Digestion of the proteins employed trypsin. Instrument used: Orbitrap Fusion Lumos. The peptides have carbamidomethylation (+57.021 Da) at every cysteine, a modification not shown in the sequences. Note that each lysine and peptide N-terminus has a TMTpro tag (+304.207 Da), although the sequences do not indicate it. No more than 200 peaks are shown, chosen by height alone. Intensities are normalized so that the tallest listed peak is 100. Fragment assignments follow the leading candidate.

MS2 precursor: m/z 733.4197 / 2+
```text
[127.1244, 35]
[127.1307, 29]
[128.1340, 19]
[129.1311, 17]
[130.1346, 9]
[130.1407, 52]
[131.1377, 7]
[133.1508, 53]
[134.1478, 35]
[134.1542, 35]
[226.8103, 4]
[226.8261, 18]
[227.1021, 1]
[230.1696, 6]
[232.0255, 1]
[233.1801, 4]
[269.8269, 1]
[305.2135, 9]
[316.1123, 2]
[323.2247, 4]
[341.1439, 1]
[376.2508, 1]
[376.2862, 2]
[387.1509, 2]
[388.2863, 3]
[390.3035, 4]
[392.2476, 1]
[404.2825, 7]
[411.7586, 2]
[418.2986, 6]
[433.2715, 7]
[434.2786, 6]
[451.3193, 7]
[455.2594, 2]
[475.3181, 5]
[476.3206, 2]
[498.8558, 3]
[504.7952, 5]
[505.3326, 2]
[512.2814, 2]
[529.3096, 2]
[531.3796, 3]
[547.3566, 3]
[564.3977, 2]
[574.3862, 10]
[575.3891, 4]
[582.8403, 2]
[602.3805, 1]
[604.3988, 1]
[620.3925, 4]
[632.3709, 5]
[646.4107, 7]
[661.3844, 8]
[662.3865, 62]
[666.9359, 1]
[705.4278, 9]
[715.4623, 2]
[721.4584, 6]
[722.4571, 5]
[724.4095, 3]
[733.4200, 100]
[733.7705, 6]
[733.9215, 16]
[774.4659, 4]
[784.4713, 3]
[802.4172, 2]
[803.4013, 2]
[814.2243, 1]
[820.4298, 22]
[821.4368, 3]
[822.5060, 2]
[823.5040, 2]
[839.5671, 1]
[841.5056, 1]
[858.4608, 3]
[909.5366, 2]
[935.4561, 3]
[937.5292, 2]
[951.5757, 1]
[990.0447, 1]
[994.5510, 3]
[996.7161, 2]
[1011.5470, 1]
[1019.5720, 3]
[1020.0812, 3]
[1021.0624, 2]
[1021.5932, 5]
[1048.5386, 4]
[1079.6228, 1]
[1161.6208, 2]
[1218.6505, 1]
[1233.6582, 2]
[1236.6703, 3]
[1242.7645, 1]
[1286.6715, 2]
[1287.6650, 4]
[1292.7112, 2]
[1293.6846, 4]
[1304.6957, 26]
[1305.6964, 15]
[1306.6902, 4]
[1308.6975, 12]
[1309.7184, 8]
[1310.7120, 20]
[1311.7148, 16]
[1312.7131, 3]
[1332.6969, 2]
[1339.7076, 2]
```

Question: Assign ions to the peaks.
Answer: precursor²⁺ 733.4200, reporter 133.1508, reporter 130.1407, reporter 134.1542, reporter 134.1478, reporter 127.1244, reporter 127.1307, y7 820.4298, reporter 128.1340, reporter 129.1311, precursor²⁺ iso1 733.9215, reporter 130.1346, intact tag 305.2135, reporter 131.1377, b3 646.4107, b1 418.2986, y9 1048.5386, a1 390.3035, b4 774.4659, b6 994.5510, y7 iso1 821.4368, y8 935.4561, b2 531.3796, precursor-H2O²⁺ 724.4095, y5 529.3096, y7-H2O 802.4172, y4-NH3 455.2594, y7-NH3 803.4013, y5-NH3 512.2814, b5 937.5292, a5 909.5366

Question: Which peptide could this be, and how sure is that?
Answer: LIDQYGPISR [near certain]